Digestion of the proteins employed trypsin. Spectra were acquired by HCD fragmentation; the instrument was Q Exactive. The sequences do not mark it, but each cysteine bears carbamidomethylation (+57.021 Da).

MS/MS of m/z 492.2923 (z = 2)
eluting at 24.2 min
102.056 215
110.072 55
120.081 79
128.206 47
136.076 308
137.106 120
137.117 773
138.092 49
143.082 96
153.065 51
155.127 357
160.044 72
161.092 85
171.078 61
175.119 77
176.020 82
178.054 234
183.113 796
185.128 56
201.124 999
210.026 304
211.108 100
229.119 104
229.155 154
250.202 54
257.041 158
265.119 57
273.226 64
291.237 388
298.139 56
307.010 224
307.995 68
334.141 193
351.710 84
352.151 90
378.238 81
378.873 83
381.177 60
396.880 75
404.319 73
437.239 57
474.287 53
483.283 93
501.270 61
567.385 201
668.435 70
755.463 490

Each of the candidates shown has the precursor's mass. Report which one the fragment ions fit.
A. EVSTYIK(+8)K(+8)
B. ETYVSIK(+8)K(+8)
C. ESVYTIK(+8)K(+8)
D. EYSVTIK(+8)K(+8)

A, namely EVSTYIK(+8)K(+8). Matching the b and y ions to the spectrum gives 8 for A, 3 for B, 4 for C and 3 for D.

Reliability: firm, 99%
Assigned peaks:
201.124  a2
137.117  y1-18
755.463  y6
291.237  y2
155.127  y1
136.076  Y immonium
102.056  a1
567.385  y4
334.141  internal-STY-18
229.119  b2
211.108  b2-18
483.283  p-18^2
352.151  internal-STY
378.238  y6^2
404.319  y3
668.435  y5
273.226  y2-18
265.119  internal-TY
298.139  b3-18
250.202  internal-IK(+8)